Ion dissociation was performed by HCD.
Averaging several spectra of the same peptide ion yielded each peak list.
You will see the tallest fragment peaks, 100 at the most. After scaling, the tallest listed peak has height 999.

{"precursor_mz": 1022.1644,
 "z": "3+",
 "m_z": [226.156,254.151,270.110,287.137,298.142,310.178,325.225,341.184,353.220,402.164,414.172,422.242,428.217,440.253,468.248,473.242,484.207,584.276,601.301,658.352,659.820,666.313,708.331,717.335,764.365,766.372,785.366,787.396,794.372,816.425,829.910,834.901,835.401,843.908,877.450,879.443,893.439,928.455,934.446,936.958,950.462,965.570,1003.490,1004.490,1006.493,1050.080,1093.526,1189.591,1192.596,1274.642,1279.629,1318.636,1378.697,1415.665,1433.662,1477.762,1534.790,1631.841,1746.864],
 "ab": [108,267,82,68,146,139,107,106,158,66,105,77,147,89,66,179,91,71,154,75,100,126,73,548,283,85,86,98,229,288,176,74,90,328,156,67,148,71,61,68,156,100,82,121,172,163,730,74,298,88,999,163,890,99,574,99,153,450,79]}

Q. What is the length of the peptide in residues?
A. Length: 27 residues.

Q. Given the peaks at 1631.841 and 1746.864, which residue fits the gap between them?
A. Between the peaks lies a gap of 115.023, matching aspartate (D), for which the residue mass is 115.027.

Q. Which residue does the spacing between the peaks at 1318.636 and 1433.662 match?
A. Here the gap is 115.026, a match for aspartate (D) with its residue mass of 115.027.

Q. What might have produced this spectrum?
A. {"ANTDKKEYAPAEDPGVVSVSEIYQYYK": "99%"}

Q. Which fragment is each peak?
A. int(PGV) = 254.151; b3-17 = 270.110; b3 = 287.137; int(PAE) = 298.142; y2 = 310.178; int(PGVV) = 353.220; b4 = 402.164; int(PGVVS) = 440.253; y3 = 473.242; y4-17 = 584.276; y4 = 601.301; b6 = 658.352; b12^2 = 659.820; b13-18^2 = 708.331; b13^2 = 717.335; y5 = 764.365; b15-18^2 = 785.366; b7 = 787.396; b15^2 = 794.372; y14^2 = 816.425; b16-18^2 = 834.901; b16-17^2 = 835.401; b16^2 = 843.908; y6 = 877.450; b17^2 = 893.439; b18^2 = 936.958; b8 = 950.462; b9-18 = 1003.490; y7 = 1006.493; y8 = 1093.526; b11 = 1189.591; y9 = 1192.596; y10 = 1279.629; b12 = 1318.636; y11 = 1378.697; b13 = 1433.662; y12 = 1477.762; y13 = 1534.790; y14 = 1631.841; y15 = 1746.864

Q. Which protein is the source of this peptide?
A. Transaldolase B (talB, P0A870), residues 188 to 214.

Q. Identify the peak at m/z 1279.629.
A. What appears at m/z 1279.629 is y10, namely the last 10 residues (SVSEIYQYYK), charge 1+.

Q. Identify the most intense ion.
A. The peak at m/z 1279.629 is assigned to y10, which represents the last 10 residues (SVSEIYQYYK), charge 1+.

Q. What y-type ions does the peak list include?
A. y2, y3, y4, y5, y6, y7, y8, y9, y10, y11, y12, y13, y14 and y15.